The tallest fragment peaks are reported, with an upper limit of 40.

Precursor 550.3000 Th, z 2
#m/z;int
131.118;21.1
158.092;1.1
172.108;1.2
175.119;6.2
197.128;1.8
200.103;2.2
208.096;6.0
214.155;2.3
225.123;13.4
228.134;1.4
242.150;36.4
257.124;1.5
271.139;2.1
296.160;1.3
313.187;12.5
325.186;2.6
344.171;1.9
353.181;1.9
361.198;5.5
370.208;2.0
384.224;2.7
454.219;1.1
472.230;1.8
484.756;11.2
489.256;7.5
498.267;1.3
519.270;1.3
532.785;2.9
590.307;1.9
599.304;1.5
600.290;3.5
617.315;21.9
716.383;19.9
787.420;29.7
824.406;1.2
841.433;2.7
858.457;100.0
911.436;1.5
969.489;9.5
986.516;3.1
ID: LQAAVQQWR
Conf.: 90%
Modifications: none
Chemical formula: C49H78N16O13
Precursor mass error: -7.3 ppm
From protein: Nucleoside diphosphate-linked moiety X motif 6 (NUDT6, P53370)
Residues the ladder does not order: none
Peaks accounted for:
158.092 → y1-NH3
172.108 → internal-QA-CO
175.119 → y1
200.103 → internal-QA
214.155 → a2
225.123 → b2-NH3
228.134 → internal-VQ
242.150 → b2
257.124 → internal-QQ
271.139 → internal-QAA
296.160 → b3-NH3
313.187 → b3
344.171 → y2-NH3
361.198 → y2
370.208 → internal-QAAV
384.224 → b4
472.230 → y3-NH3
489.256 → y3
599.304 → y4-H2O
600.290 → y4-NH3
617.315 → y4
716.383 → y5
787.420 → y6
841.433 → y7-NH3
858.457 → y7
969.489 → y8-NH3
986.516 → y8

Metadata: Organism: Homo sapiens. Fragmentation mode: HCD.